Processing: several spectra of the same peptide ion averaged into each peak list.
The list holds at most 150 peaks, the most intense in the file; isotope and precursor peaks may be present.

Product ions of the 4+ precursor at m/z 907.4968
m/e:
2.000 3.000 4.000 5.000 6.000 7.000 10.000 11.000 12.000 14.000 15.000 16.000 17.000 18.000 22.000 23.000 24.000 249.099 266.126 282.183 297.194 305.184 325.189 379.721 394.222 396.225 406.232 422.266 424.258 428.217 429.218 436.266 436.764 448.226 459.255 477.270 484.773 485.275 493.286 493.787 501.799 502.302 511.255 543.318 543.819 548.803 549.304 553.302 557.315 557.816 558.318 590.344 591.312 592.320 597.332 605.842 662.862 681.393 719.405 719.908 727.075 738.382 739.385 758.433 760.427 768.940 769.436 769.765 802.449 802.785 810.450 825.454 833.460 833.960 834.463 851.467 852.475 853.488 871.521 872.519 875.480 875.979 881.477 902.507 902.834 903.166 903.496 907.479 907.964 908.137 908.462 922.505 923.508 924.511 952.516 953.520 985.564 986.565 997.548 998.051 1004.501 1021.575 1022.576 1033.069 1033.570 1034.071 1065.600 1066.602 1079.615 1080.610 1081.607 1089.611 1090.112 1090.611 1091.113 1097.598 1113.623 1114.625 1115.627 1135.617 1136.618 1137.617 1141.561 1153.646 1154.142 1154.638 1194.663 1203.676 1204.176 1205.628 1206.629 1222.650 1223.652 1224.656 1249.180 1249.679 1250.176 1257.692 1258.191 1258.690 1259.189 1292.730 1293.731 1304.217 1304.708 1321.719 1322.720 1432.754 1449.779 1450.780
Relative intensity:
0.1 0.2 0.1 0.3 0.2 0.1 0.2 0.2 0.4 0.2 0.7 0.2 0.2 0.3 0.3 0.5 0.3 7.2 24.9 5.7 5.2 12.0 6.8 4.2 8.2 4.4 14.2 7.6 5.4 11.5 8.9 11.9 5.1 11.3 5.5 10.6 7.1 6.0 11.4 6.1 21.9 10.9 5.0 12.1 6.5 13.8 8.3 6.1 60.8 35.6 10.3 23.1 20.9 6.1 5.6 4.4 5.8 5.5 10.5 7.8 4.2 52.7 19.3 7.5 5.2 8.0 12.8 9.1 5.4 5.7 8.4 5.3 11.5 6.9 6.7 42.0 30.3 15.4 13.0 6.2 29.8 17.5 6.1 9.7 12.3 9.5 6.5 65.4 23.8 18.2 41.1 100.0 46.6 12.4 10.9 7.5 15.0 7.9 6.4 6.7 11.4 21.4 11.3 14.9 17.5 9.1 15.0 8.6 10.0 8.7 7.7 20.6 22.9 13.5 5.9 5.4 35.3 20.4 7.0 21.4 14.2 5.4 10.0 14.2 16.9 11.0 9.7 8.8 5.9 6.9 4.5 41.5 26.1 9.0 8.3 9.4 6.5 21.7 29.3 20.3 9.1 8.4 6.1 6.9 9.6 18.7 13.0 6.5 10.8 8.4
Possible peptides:
#1 HQKPVPALNQPGGIVEKEAAIQVSNVAIFNATTGK 99%
Modified residues: none
Chemical formula: C161H264N46O49
Calculated monoisotopic mass: 3625.9580 Da
Order not fixed by the main ion series: H1-Q2, P4-V5, P6-A7, K17-A19, T33-K35
Marked peaks: 922.51: y9; 557.32: b10++; 738.38: y7; 923.51: y9 isotope; 851.47: y8; 1222.65: y12; 557.82: b10++ isotope; 1113.62: b10; 852.48: y8 isotope; 1258.19: y25++ isotope; 1223.65: y12 isotope; 266.13: b2; 590.34: b5; 1090.11: b21++ isotope; 1257.69: y25++; 1021.58: y10; 1135.62: y11; 591.31: y6; 1089.61: b21++; 1114.63: b10 isotope; 1258.69: y25++ 2nd isotope; 739.39: y7 isotope; 1321.72: y13; 1033.57: b20++ isotope; 1154.14: b22++ isotope; 853.49: y8 2nd isotope; 985.56: b9; 1033.07: b20++; 1153.65: b22++; 406.23: y4; 1136.62: y11 isotope; 548.80: b10-NH3++; 1090.61: b21++ 2nd isotope; 1322.72: y13 isotope; 871.52: b8; 769.44: b22+++; 924.51: y9 2nd isotope; 902.83: b26+++ isotope; 305.18: y3; 436.27: b8++; 833.46: b16++; 493.29: b9++; 1022.58: y10 isotope; 1154.64: b22++ 2nd isotope; 1449.78: y14; 477.27: y5; 719.41: b14++; 558.32: b10++ 2nd isotope; 1194.66: b23-NH3++; 902.51: b26+++; 903.17: b26+++ 2nd isotope; 1249.68: y25-NH3++ isotope; 769.77: b22+++ isotope; 1034.07: b20++ 2nd isotope; 1259.19: y25++ 3rd isotope; 1224.66: y12 2nd isotope; 429.22: int QVSN; 1450.78: y14 isotope; 1249.18: y25-NH3++; 549.30: b10-NH3++ isotope; 394.22: b3; 768.94: b15++; 986.57: b9 isotope; 719.91: b14++ isotope; 758.43: b7; 249.10: b2-NH3; 484.77: b9-NH3++; 1115.63: b10 2nd isotope; 833.96: b16++ isotope; 1205.63: y12-NH3; 325.19: int PGGI; 998.05: b19++ isotope; 834.46: b16++ 2nd isotope; 1250.18: y25-NH3++ 2nd isotope; 903.50: b26+++ 3rd isotope; 1432.75: y14-NH3; 997.55: b19++; 872.52: b8 isotope; 493.79: b9++ isotope; 592.32: y6 isotope; 553.30: int PGGIVE; 881.48: y26+++; 485.28: b9-NH3++ isotope; 1091.11: b21++ 3rd isotope; 662.86: b13++; 282.18: int PAL; 802.79: b23+++ isotope; 597.33: b11-NH3++; 459.26: y5-H2O; 424.26: int PGGIV; 802.45: b23+++; 1137.62: y11 2nd isotope; 760.43: b15-NH3++; 436.76: b8++ isotope; 1206.63: y12-NH3 isotope; 605.84: b11++; 396.23: int PALN; 379.72: b7++

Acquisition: The origin of the sample is Escherichia coli. Fragmentation was carried out by HCD.